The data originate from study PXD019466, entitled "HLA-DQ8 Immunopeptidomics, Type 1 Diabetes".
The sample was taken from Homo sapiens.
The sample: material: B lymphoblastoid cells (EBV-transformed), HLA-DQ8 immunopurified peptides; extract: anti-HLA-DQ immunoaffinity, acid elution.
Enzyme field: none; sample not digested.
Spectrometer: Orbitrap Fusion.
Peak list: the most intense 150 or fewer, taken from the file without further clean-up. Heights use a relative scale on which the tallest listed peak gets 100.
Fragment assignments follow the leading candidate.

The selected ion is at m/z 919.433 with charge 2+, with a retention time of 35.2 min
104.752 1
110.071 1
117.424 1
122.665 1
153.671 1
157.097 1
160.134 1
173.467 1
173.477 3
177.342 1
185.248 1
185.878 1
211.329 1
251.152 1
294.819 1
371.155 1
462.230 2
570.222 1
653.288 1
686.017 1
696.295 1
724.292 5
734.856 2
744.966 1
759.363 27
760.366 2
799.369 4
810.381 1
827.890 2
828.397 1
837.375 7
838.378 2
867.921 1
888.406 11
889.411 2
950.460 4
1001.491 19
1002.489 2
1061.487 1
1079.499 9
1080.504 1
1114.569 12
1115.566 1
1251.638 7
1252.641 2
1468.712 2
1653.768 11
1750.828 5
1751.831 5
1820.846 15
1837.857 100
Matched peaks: 1837.857: precursor | 759.363: y7 | 1001.491: y9 | 1114.569: y10 | 888.406: y8 | 1653.768: y15 | 1079.499: b10 | 837.375: b8 | 1251.638: y11 | 1750.828: y16 | 1751.831: y16 isotope | 724.292: b7 | 950.460: b9 | 462.230: y4 | 1002.489: y9 isotope | 760.366: y7 isotope | 889.411: y8 isotope | 838.378: b8 isotope | 1252.641: y11 isotope | 1061.487: b10-H2O | 157.097: a2 | 1115.566: y10 isotope | 696.295: a7 | 1080.504: b10 isotope | 371.155: b4 | 110.071: H immonium | 251.152: internal-HL
Sequence: SPGESEHLLEPAEAERS
Reliability: 99%
Theoretical neutral mass: 1836.8490 Da
Intensity explained: 86%
Bonds covered: 9 of 16
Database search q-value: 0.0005
From protein: Tumor necrosis factor receptor superfamily member 10B (TNFRSF10B, O14763)
Residues: 304-320
Observed mass: 1836.851 Da
Order not fixed by the main ion series: G3-E4, S5-E6, P11-E13, A14-S17